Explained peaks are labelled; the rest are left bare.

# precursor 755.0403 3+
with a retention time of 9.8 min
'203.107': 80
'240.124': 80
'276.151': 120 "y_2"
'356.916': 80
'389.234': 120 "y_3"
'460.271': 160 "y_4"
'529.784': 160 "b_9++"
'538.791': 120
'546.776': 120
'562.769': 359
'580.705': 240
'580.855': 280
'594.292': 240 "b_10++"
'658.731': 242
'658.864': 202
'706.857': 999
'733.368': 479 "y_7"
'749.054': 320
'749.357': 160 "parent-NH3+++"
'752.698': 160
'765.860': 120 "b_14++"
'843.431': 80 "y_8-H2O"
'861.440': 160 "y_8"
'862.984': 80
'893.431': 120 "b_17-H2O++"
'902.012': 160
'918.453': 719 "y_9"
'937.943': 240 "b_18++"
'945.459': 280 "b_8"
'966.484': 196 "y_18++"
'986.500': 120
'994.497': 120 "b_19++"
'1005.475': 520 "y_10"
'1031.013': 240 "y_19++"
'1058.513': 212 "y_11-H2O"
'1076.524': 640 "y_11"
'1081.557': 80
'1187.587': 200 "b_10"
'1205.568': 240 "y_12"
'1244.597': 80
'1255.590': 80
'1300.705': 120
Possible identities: {"TTEEARKELEASGQSGEALEK": 0.99}
Modifications: none
Matched intensity: 58%
Order not shown by the fragments: E4-E8, S15-E17, E20-K21

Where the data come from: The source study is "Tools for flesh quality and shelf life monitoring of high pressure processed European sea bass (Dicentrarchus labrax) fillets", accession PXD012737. The analysed material came from Dicentrarchus labrax. Proteins were digested with trypsin. Spectra from TripleTOF 5600.